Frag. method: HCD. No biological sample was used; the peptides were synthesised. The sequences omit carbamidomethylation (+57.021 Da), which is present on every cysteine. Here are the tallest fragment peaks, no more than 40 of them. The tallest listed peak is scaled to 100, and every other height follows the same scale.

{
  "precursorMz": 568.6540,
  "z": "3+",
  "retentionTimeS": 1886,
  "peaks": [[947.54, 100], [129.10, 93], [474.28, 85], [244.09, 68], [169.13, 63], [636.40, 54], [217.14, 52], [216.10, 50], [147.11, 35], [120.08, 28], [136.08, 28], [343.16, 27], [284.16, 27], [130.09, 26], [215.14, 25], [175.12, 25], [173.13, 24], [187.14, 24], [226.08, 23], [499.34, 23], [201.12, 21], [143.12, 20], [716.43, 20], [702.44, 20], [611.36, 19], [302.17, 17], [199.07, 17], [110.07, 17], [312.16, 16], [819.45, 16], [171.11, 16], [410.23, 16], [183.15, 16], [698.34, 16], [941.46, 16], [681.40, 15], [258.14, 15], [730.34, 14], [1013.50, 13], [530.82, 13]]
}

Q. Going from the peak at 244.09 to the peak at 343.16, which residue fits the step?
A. A residue mass of 99.07, that of valine (V), matches the observed gap of 99.07.

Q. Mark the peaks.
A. 110.07: imm(H); 129.10: y1-H2O; 130.09: y1-NH3; 147.11: y1; 173.13: internal VT-CO; 187.14: internal TL-CO; 201.12: internal VT; 215.14: internal TL; 216.10: a2; 226.08: b2-H2O; 244.09: b2; 284.16: internal TLS-H2O; 302.17: internal TLS; 312.16: internal PVD; 343.16: b3; 474.28: y8++; 499.34: y4; 530.82: y9++; 636.40: y5; 681.40: y12++; 947.54: y8

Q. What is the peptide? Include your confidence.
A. NEVTLSIPVDHPVRK - 99%

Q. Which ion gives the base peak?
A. The peak at m/z 947.54 is y8: the last 8 residues (PVDHPVRK), charge 1+.

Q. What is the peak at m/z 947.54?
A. The peak at m/z 947.54 is the ion y8, which here means the last 8 residues (PVDHPVRK), charge 1+.